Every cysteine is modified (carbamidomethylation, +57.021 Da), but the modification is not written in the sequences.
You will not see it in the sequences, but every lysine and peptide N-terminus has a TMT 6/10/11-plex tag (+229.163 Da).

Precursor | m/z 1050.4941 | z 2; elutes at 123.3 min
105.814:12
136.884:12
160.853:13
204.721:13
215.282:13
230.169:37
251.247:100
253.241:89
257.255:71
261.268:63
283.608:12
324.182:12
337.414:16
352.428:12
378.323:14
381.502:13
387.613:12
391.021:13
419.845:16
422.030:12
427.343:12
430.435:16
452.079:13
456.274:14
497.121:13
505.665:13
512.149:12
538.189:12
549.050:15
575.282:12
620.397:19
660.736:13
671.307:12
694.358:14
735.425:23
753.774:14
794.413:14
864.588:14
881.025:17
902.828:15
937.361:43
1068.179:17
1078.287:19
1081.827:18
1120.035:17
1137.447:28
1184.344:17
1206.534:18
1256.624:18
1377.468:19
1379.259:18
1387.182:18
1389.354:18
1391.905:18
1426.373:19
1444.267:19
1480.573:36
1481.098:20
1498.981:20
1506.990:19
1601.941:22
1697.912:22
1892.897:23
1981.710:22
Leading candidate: QCGCSDAEIDDMIK
Confidence in the match: strong
Competing matches: nothing close
Modified residues: only the fixed ones; Mass error: -0.1 ppm; Bonds covered: 5 of 13; Protein match: Sulfhydryl light chain (MGAL_10B003648, A0A8B6FBT9); Stretches of unproven order: Q1-G3, C4-D6, A7-E8, I9-D10, M12-K14
Peak annotations: b6 (937.361) | tag ion (230.169) | b11 (1480.573) | b8 (1137.447) | y4 (735.425) | y3 (620.397) | b3 (575.282)

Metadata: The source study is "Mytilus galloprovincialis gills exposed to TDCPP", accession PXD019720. Organism of origin: Mytilus galloprovincialis. Conditions of this sample: run type: fraction series; material: gills; mixed conditions: control, solvent control (acetone) and TDCPP 10 µg/L at 7 and 28 days; extract: high pH reversed-phase peptide fraction; fraction: fraction 1. Proteolytic enzyme: trypsin. Run on LTQ Orbitrap Elite.